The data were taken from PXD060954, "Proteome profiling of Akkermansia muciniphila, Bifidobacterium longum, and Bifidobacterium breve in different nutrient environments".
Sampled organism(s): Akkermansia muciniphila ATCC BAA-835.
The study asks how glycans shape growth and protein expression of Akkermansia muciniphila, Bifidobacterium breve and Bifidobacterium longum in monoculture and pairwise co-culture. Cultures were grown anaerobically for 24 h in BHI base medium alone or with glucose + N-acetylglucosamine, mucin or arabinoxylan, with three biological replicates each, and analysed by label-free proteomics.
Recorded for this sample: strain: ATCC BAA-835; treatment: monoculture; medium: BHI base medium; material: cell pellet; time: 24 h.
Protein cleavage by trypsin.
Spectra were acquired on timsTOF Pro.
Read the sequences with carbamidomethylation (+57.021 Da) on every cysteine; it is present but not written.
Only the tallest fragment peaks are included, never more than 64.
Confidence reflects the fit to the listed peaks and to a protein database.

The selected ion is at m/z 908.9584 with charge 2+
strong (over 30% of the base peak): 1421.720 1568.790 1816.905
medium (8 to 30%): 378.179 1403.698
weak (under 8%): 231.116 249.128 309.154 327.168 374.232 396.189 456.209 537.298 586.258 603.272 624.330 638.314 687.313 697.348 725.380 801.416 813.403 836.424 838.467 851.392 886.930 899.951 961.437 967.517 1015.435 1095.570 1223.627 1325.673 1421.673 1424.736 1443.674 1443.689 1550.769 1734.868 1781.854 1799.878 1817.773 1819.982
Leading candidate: FTFPTQEQLTSYQVK (confidence 0.99)
Modifications: none; Precursor mass error: -1.1 ppm; Intensity explained: 86%; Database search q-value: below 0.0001
Assigned peaks:
* 231.116 = b(2)-H2O+
* 249.128 = b(2)+
* 309.154 = int. PTQ-H2O
* 327.168 = int. PTQ
* 378.179 = b(3)-H2O+
* 396.189 = b(3)+
* 456.209 = int. PTQE
* 537.298 = y(4)+
* 624.330 = y(5)+
* 697.348 = int. PTQEQL
* 725.380 = y(6)+
* 838.467 = y(7)+
* 851.392 = b(7)+
* 899.951 = precursor-H2O++
* 961.437 = b(8)-H2O+
* 1095.570 = y(9)+
* 1223.627 = y(10)+
* 1403.698 = y(12)-H2O+
* 1421.720 = y(12)+
* 1443.674 = b(12)+
* 1550.769 = y(13)-H2O+
* 1568.790 = y(13)+
* 1816.905 = precursor+